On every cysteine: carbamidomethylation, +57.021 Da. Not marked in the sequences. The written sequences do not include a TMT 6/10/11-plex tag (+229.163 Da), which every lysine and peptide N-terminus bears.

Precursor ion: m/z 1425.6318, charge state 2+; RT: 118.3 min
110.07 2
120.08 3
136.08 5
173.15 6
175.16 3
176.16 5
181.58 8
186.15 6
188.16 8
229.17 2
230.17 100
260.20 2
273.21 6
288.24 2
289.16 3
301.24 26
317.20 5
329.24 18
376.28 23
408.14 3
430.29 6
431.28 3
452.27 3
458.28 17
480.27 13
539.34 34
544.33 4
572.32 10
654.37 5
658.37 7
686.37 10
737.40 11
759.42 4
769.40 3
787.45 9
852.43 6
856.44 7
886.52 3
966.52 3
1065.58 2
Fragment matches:
  376.28 y1
  539.34 y2
  654.37 y3
  329.24 b1
  458.28 b2
  572.32 b3
  686.37 b4
  737.40 y4-CH4SO
  852.43 y5-CH4SO
  769.40 b5-H2O
  856.44 b6-H3PO4
  301.24 a1
  430.29 a2
  544.33 a3
  658.37 a4
  408.14 internal YED
  136.08 imm. Y
  230.17 tag ion
Match: VENNTS(ph)MTEYEDVIDM(ox)DYK 35%; VENNT(ph)SMTEYEDVIDM(ox)DYK 20%; VENNTSMTEY(ph)EDVIDM(ox)DYK 15%; VENNTSMT(ph)EYEDVIDM(ox)DYK 10%

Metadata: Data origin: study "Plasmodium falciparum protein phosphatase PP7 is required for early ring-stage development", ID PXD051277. Sampled organism(s): Plasmodium falciparum 3D7. The sample: strain: 3D7 DiCre PP7-HA:loxP; material: schizonts (saponin-lysed parasite pellet); medium: RPMI 1640 with Albumax II in human erythrocytes; extract: SMOAC phosphopeptide enrichment, basic reversed-phase fractionation; tmt channels: vehicle (DMSO) vs rapamycin-induced PP7 disruption, 5 each; fraction: fraction 4. Enzymatic digestion was performed using trypsin. Measured on Orbitrap Eclipse (HCD).